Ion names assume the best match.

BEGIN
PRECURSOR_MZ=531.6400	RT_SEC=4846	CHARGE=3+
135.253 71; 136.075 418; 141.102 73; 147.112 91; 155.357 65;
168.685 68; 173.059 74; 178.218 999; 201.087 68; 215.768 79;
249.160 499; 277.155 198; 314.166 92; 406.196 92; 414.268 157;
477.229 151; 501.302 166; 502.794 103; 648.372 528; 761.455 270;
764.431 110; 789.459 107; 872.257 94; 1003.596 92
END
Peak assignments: {"147.112": "y1 +K", "414.268": "y4 +GPL", "501.302": "y5 +S", "648.372": "y6 +F", "761.455": "y7 +I", "1003.596": "y8 +K[+114.0429]", "277.155": "b2 +YL", "406.196": "b3 +E", "477.229": "b4 +A", "249.160": "a2", "201.087": "int(EA)", "136.075": "Y immonium"}
Candidates, best first:
  YLEAIK[+114.0429]IFSGPLK 99%
Modified residues: a diglycine remnant of ubiquitin on K6
Explained intensity: 59%
Bond coverage: 9 of 12
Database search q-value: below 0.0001
From protein: Zinc phosphodiesterase ELAC protein 2 (ELAC2, Q9BQ52)

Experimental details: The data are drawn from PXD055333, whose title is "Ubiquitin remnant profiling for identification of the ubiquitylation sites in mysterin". The sample was obtained from Homo sapiens. Conditions of this sample: strain: HEK293T; material: cells; genotype: mysterin RING finger mutant (H4014N) overexpression; extract: K-ε-GG ubiquitin remnant peptide enrichment. Protease for the digest: trypsin. Instrument: Orbitrap Fusion Lumos; fragmentation: HCD.